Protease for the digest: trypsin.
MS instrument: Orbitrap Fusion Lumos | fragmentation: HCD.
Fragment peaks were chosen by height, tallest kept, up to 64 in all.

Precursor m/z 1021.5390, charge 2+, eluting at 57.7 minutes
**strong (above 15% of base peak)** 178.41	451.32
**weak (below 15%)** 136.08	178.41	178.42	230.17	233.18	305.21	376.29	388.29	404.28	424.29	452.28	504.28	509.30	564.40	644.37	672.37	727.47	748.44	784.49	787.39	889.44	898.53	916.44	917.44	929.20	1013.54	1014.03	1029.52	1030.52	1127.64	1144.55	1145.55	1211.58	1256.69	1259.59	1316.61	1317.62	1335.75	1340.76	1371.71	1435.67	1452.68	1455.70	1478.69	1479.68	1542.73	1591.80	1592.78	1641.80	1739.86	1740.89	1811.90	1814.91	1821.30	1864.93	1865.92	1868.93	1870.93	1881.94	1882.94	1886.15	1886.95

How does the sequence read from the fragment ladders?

Precursor m/z 1021.5390, charge 2+, neutral mass 2041.063 Da.

Beginning at water plus a proton (19.018), read the y ions from the C-terminus:
y1 451.32: +432.30 = K(+304.21)
y2 564.40: +113.08 = L/I
y3 727.47: +163.07 = Y
y4 784.49: +57.02 = G
y5 898.53: +114.04 = N
What is left from the last y ion to MH+: 1143.54 = unidentified residues

b ions in order from the N-terminus, measured from a proton (1.007):
b1 452.28: +451.27 = F with the terminal +304.21
b2 509.30: +57.02 = G
b3 672.37: +163.07 = Y
b4 787.39: +115.02 = D
b5 916.44: +129.05 = E
b6 1029.52: +113.08 = L/I
b7 1144.55: +115.03 = D

The peptide in the match is (+304.21)-FGYDEIDNGYLK(+304.21), at 2041.065 Da by calculation. These steps cannot tell L from I.

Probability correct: 0.99
Explained peaks: 136.08 -> immonium Y; 305.21 -> tag ion; 424.29 -> a1; 451.32 -> y1; 452.28 -> b1; 509.30 -> b2; 564.40 -> y2; 644.37 -> a3; 672.37 -> b3; 727.47 -> y3; 784.49 -> y4; 787.39 -> b4; 898.53 -> y5; 916.44 -> b5; 1029.52 -> b6; 1144.55 -> b7